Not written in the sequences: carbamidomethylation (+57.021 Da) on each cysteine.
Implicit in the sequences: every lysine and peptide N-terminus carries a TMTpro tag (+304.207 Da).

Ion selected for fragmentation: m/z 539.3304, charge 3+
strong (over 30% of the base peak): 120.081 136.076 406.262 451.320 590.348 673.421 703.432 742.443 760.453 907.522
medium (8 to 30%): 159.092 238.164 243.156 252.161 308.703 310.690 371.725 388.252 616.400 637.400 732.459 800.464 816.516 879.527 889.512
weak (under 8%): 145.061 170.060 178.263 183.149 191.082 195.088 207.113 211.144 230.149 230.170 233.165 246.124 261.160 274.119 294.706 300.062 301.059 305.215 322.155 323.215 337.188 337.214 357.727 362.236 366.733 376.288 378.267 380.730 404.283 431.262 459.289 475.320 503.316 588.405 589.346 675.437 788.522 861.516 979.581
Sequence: VADLLYWK
Posterior probability: 99%
Molecular formula: C66[13C]14H124N12[15N]4O18
Theoretical neutral mass: 1614.9631 Da
Precursor mass error: +3.9 ppm
Intensity explained: 31%
Protein match: Reticulon-2 (Rtn2, O70622)
Residues: 272-279
Order not shown by the fragments: none
Annotated peaks: 136.076 imm. Y, 159.092 imm. W, 305.215 cleaved tag, 310.690 y2-NH3^2, 376.288 a1, 404.283 b1, 451.320 y1, 475.320 b2, 590.348 b3, 637.400 y2, 675.437 a4, 703.432 b4, 788.522 a5, 800.464 y3, 816.516 b5, 979.581 b6

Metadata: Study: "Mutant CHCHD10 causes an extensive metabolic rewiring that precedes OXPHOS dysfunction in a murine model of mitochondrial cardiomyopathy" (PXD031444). The biological source of the sample is Mus musculus. Conditions of this sample: material: heart. The sample was digested using trypsin. Mass spectrometer: Orbitrap Fusion Lumos. Fragmentation method: HCD.